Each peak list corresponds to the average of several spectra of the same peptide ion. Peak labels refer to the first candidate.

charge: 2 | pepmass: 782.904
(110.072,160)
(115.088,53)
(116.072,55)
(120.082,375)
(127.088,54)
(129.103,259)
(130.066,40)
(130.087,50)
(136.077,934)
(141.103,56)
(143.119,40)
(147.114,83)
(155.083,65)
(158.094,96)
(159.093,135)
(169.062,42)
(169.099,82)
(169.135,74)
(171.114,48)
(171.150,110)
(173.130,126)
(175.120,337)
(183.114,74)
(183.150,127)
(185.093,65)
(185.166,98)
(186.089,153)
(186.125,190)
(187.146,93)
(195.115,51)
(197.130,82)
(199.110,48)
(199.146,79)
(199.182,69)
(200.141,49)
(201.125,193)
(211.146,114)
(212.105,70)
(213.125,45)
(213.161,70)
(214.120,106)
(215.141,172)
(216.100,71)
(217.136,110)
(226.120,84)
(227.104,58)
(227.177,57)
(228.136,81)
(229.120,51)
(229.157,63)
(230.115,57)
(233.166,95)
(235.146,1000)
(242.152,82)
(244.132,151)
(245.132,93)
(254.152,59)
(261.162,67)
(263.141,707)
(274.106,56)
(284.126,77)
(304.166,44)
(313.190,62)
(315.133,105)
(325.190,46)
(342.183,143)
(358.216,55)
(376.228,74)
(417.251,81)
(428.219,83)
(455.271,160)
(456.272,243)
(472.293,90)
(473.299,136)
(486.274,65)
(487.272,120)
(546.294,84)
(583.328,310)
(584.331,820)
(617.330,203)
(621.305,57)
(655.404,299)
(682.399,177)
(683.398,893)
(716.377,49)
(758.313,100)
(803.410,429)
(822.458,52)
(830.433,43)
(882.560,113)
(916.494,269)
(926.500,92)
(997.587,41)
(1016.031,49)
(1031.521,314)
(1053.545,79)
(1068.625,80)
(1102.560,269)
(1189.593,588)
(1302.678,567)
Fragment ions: {"imm(Y)": 136.077, "y1-NH3": 158.094, "imm(W)": 159.093, "y1": 175.120, "a2": 235.146, "b2-H2O": 245.132, "b2": 263.141, "int(SAD)": 274.106, "y2": 304.166, "b3-H2O": 358.216, "b3": 376.228, "y3": 417.251, "y4": 546.294, "y5": 617.330, "y6": 803.410, "y7": 916.494, "y8": 1031.521, "y9": 1102.560, "y10": 1189.593, "y11": 1302.678}
Interpretation: YVLSADIWAELER
Chance of being right: 99%
Mods: none | Calculated mass: 1563.7933 Da | Intensity explained: 40%

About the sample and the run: The sample derives from Escherichia coli. MS/MS fragmentation: HCD.